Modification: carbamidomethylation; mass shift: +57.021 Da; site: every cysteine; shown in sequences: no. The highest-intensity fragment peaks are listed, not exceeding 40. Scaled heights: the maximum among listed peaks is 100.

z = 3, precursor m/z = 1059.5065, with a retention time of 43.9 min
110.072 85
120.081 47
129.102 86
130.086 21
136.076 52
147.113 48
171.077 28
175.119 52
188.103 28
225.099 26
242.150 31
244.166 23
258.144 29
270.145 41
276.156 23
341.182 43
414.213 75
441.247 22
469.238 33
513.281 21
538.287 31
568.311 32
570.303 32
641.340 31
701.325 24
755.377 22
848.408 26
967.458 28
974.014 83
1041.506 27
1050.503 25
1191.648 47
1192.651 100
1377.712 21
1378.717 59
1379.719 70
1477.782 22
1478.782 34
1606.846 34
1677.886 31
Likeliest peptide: LYHSEAFTVNFGDTEEAKKQ[+0.9840]INDYVEK
Assignment confidence: 20%
Could also be: LYHSEAFTVNFGDTEEAKKQIN[+0.9840]DYVEK (prob. 15%); LYHSEAFTVNFGDTEEAKKQINDYVEK picked at isotope +1 (prob. 10%); LYHSEAFTVN[+0.9840]FGDTEEAKKQINDYVEK (prob. 10%)
Neutral mass: 3175.498 Da
Interpreted peaks (best match):
ion	m/z
y1	147.113
y2	276.156
y4	538.287
y25³⁺	967.458
b3	414.213
b6	701.325
y1-H2O	129.102
y1-NH3	130.086
y2-H2O	258.144
imm. H	110.072
imm. F	120.081
imm. Y	136.076

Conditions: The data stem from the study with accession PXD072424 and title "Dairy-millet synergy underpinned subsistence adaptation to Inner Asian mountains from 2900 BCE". The sample analysed here came from Homo sapiens. Sample details: material: dental calculus; extract: EDTA demineralization, FASP tryptic digest. Digestion protease: trypsin. Instrument of acquisition: Q Exactive HF.